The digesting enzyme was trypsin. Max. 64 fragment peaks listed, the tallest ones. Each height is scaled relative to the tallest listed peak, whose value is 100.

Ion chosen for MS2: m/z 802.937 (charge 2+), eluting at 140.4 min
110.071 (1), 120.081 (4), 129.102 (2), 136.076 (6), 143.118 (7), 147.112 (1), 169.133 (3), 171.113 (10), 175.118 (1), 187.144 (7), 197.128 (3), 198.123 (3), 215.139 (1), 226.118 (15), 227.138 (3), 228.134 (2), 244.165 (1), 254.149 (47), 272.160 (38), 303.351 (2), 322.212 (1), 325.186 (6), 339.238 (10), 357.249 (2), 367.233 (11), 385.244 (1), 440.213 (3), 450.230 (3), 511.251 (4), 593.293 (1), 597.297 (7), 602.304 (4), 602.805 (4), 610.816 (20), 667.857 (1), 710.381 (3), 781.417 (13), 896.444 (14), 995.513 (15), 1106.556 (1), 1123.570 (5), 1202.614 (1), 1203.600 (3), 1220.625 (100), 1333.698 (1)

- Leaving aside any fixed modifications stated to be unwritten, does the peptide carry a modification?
  The answer is no.

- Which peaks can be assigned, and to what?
  m/z 175.118: y(1)
m/z 450.230: y(4)
m/z 597.297: y(5)
m/z 710.381: y(6)
m/z 781.417: y(7)
m/z 896.444: y(8)
m/z 995.513: y(9)
m/z 1123.570: y(10)
m/z 1220.625: y(11)
m/z 610.816: y(11)++
m/z 1333.698: y(12)
m/z 171.113: b(2)
m/z 272.160: b(3)
m/z 385.244: b(4)
m/z 440.213: y(8)-NH3++
m/z 1202.614: y(11)-H2O
m/z 1203.600: y(11)-NH3
m/z 602.304: y(11)-NH3++
m/z 254.149: b(3)-H2O
m/z 367.233: b(4)-H2O
m/z 143.118: a(2)
m/z 244.165: a(3)
m/z 357.249: a(4)
m/z 187.144: internal LT-CO
m/z 197.128: internal LT-H2O
m/z 198.123: internal PQ-CO
m/z 215.139: internal LT
m/z 226.118: internal PQ
m/z 228.134: internal QV
m/z 325.186: internal PQV
m/z 511.251: internal PQVDA
m/z 120.081: imm. F
m/z 602.805: y(11)-NH3++ isotope

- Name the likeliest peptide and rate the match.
  GLTIPQVDAIFSSTR 0.99